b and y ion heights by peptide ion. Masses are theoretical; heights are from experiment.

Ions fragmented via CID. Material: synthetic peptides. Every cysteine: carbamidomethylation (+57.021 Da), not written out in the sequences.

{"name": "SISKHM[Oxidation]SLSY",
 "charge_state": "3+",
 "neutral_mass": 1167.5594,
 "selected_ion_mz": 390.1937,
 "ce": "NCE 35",
 "MZ": [182.081, 201.123, 269.113, 277.158, 288.155, 350.676, 377.165, 382.197, 394.192, 416.250, 450.734, 469.229, 484.729, 494.250, 541.271, 553.309, 616.265, 700.345, 753.324, 787.377, 881.419, 900.461],
 "rel": [17, 4, 5, 1, 1, 1, 1, 1, 1, 1, 10, 5, 20, 100, 1, 1, 1, 1, 1, 3, 1, 1],
 "annotation": ["y1", "b2", "y2", "b5++", "b3", "b6++", "y6++", "y3", "b7++", "b4", "b8++", "y4", "y8++", "b9++", "y9++", "b5", "y5", "b6", "y6", "b7", "y7", "b8"]}

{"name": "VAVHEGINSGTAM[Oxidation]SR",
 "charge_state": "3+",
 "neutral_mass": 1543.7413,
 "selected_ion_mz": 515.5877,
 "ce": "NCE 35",
 "MZ": [171.113, 175.119, 204.124, 205.097, 240.615, 262.151, 270.181, 291.139, 297.156, 319.650, 353.698, 363.166, 407.240, 409.186, 410.719, 420.187, 454.235, 476.729, 480.223, 482.746, 533.270, 536.283, 568.788, 569.761, 581.271, 593.304, 638.291, 638.293, 642.306, 685.822, 687.825, 706.388, 723.344, 725.325, 820.431, 839.368, 907.463, 952.452, 964.485, 1009.473, 1065.532, 1136.569, 1138.516],
 "rel": [8, 2, 1, 1, 11, 10, 3, 9, 1, 10, 5, 14, 8, 26, 44, 27, 100, 11, 97, 46, 44, 6, 6, 7, 43, 6, 63, 63, 11, 2, 32, 69, 10, 25, 28, 3, 18, 1, 4, 1, 2, 1, 1],
 "annotation": ["b2", "y1", "b4++", "y3++", "y4++", "y2", "b3", "y5++", "b6++", "y6++", "b7++", "y7++", "b4", "y3", "b8++", "y8++", "b9++", "y9++", "y4", "b10++", "b11++", "b5", "b12++", "y11++", "y5", "b6", "y12++", "y6", "b13++", "b14++", "y13++", "b7", "y14++", "y7", "b8", "y8", "b9", "y9", "b10", "y10", "b11", "b12", "y11"]}

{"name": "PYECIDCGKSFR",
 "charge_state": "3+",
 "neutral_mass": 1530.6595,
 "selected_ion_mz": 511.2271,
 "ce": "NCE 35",
 "MZ": [175.119, 205.113, 261.123, 269.161, 297.672, 322.187, 377.687, 390.166, 409.219, 435.200, 491.742, 537.314, 550.197, 571.758, 594.336, 605.747, 636.279, 663.281, 679.281, 717.811, 754.366, 778.308, 869.393, 938.338, 982.477, 995.360, 1142.508],
 "rel": [4, 1, 16, 2, 2, 5, 41, 9, 17, 8, 19, 4, 5, 30, 6, 4, 100, 4, 5, 68, 7, 17, 4, 1, 1, 1, 1],
 "annotation": ["y1", "y3++", "b2", "y4++", "y5++", "y2", "y6++", "b3", "y3", "y7++", "y8++", "y4", "b4", "y9++", "y5", "b10++", "y10++", "b5", "b11++", "y11++", "y6", "b6", "y7", "b7", "y8", "b8", "y9"]}

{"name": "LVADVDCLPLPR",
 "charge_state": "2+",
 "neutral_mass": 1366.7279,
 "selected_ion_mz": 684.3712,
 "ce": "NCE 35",
 "MZ": [213.160, 272.172, 284.197, 378.215, 385.256, 399.224, 435.729, 482.309, 485.263, 498.292, 578.295, 595.393, 613.319, 627.829, 755.423, 773.350, 870.450, 886.434, 969.519, 983.487, 1084.546, 1096.571, 1155.583, 1193.623, 1254.651],
 "rel": [8, 23, 6, 1, 7, 15, 1, 100, 3, 19, 31, 21, 13, 14, 22, 10, 71, 48, 21, 5, 23, 30, 58, 2, 1],
 "annotation": ["b2", "y2", "b3", "y6++", "y3", "b4", "y7++", "y4", "y8++", "b5", "y10++", "y5", "b6", "y11++", "y6", "b7", "y7", "b8", "y8", "b9", "y9", "b10", "y10", "b11", "y11"]}